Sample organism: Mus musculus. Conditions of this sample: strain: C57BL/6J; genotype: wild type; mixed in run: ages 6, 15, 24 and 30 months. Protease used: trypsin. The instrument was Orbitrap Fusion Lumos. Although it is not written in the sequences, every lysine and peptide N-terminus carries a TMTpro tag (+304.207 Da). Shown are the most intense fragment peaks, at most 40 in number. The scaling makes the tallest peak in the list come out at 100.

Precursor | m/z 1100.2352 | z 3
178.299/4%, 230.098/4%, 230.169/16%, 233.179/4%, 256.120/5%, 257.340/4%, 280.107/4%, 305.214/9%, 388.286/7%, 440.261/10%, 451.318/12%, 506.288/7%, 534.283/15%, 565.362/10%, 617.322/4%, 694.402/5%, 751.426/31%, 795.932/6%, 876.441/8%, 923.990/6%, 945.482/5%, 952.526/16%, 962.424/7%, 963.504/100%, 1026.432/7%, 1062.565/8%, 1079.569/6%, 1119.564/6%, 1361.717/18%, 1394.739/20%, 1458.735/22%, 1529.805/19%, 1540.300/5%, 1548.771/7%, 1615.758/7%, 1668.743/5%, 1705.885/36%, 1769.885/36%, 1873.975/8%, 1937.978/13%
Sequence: GGDM(ox)SEEKPVDPAPTTVPDGENK
Assignment confidence: confident
Calculated mass: 3297.6856 Da | Precursor error: -0.6 ppm | Share of listed intensity explained: 74% | Bond coverage: 11 of 22 | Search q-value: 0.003 | Taxon: Mus musculus
Explained peaks:
mz,ion
305.214,cleaved tag
451.318,y1
506.288,a3
534.283,b3
565.362,y2
617.322,b4-64
694.402,y3
751.426,y4
876.441,b11-18^2
963.504,y6
1026.432,b7
1062.565,y7
1361.717,y10
1394.739,b8-64
1458.735,b8
1529.805,y12
1705.885,b11-64
1769.885,b11
1873.975,b13-64
1937.978,b13